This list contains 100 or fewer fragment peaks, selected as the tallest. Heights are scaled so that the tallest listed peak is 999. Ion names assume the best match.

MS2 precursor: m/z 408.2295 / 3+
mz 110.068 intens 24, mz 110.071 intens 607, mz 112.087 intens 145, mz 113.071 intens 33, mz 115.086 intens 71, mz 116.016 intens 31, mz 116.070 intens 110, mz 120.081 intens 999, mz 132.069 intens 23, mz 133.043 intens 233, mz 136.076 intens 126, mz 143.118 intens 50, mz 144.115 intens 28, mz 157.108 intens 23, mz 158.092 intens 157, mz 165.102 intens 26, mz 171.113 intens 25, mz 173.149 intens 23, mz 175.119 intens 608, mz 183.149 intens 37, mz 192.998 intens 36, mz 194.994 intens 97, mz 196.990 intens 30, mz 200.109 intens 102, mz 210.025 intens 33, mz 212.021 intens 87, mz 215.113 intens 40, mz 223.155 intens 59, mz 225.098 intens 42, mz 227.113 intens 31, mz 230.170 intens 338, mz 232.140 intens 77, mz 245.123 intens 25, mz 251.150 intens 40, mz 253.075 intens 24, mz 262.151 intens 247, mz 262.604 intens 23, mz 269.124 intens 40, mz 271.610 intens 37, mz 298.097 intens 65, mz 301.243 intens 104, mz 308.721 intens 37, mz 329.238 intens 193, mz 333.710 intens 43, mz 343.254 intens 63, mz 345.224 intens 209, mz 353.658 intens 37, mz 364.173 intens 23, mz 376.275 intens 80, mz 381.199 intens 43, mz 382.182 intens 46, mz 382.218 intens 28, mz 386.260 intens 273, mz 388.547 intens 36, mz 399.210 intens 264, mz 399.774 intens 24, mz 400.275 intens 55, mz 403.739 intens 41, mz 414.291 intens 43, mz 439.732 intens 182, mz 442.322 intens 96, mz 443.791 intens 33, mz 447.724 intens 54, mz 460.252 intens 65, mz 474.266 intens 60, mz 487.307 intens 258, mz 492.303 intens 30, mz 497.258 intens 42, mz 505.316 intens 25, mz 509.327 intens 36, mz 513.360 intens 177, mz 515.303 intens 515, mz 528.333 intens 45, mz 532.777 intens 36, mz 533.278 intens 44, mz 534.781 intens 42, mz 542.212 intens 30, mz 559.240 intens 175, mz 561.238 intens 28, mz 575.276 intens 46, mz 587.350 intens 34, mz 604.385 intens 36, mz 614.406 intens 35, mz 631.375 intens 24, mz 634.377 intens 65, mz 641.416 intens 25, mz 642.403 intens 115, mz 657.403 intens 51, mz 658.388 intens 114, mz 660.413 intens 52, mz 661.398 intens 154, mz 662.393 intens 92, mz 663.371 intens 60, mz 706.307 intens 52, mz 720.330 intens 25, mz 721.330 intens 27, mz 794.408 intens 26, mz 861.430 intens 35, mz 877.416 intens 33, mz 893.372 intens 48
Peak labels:
- Imm-R-17, 112.09
- Imm-Y, 136.08
- y1-18, 157.11
- y1-17, 158.09
- y1, 175.12
- y2-17, 215.11
- intact tag, 230.17
- y2, 232.14
- a1, 301.24
- b1, 329.24
- y3, 345.22
- b4^2, 382.22
- b5^2, 439.73
- y7^2, 447.72
- y4, 460.25
- b2, 492.30
- y5, 575.28
- b3-17, 631.38
- b5-17, 861.43
- y7-17, 877.42
Possible identities:
* (+229.16)-VYRDDIGR, high
Modifications: a TMT 6/10/11-plex tag on the N-terminus | Elemental formula: C50[13C]4H88N15[15N]O16 | Precursor mass error: -0.2 ppm | Bonds covered: 7 of 7 | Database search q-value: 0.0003 | Protein match: AP-2 complex subunit mu (Ap2m1, P84091) | Residues: 19-26
Looks chimeric with: (+229.16)-VGEFC(+57.02)HSR, charge 3, m/z 407.54; its peaks: y2 262.15, b2 386.26, y3 399.21, b3 515.30, y4 559.24, y5 706.31

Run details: organism=Mus musculus. Sample details: strain: C57BL/6N; sex: male and female mixed in TMT set. Proteolysis was carried out with trypsin. The spectra come from Orbitrap Exploris 240, and fragmentation was by HCD.